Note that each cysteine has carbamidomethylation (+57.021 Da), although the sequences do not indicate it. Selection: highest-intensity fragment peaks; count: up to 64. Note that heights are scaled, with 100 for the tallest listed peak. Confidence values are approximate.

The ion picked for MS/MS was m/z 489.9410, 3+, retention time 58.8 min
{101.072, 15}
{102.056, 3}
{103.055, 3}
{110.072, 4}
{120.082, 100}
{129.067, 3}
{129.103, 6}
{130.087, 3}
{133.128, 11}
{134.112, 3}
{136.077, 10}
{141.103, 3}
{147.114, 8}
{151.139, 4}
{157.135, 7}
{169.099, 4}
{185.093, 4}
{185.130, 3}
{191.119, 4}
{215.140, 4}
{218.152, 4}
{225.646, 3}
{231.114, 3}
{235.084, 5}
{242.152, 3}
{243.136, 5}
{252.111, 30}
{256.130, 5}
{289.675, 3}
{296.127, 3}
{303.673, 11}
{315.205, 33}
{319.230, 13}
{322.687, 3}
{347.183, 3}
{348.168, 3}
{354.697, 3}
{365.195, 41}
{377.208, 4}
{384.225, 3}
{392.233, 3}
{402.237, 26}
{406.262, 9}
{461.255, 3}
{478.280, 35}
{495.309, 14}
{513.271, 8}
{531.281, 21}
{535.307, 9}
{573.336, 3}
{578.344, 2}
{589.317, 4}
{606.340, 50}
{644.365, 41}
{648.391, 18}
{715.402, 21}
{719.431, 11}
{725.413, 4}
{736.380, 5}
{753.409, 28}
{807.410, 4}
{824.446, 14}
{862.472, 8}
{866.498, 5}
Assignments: {"y(1) +K": 147.11, "y(2) +A": 218.15, "y(3) +P": 315.21, "y(4) +S": 402.24, "y(5) +E": 531.28, "y(6) +L": 644.37, "y(6)^2": 322.69, "y(7) +A": 715.40, "y(8) +F": 862.47, "b(2) +NH": 252.11, "b(3) +L": 365.20, "b(4) +L": 478.28, "b(5) +Q": 606.34, "b(5)^2": 303.67, "b(6) +F": 753.41, "b(6)^2": 377.21, "b(7) +A": 824.45, "y(1)-H2O": 129.10, "y(1)-NH3": 130.09, "y(4)-H2O": 384.23, "y(5)-H2O": 513.27, "b(2)-NH3": 235.08, "b(3)-H2O": 347.18, "b(3)-NH3": 348.17, "b(4)-NH3": 461.26, "b(5)-NH3": 589.32, "b(6)-NH3": 736.38, "a(5)": 578.34, "a(6)": 725.41, "PA-CO internal": 141.10, "AL-CO internal": 157.14, "PA internal": 169.10, "SP internal": 185.09, "AL internal": 185.13, "LE-CO internal": 215.14, "LQ internal": 242.15, "LE internal": 243.14, "SPA internal": 256.13, "immonium Q": 101.07, "immonium E": 102.06, "immonium H": 110.07, "immonium F": 120.08}
Potential peptides: {"NHLLQFALESPAK": 0.99}
PTMs: none; Formula: C67H106N18O19; Calculated monoisotopic mass: 1466.7882 Da; Bond coverage: 11 of 12; From protein: E3 ubiquitin-protein ligase RAD18 (RAD18, Q9NS91); Precursor neutral mass: 1466.801 Da; Residues whose order the peaks leave open: N1-H2

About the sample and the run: The sample was sourced from Homo sapiens. Sample conditions: extract: whole proteome; method: triplex SILAC (light/medium/heavy), basic reversed-phase fractionation, Q Exactive; silac mix: light DMSO, medium lenalidomide 1 uM, heavy lenalidomide 10 uM; fraction: 17. Cleaved with trypsin. Fragmented using HCD.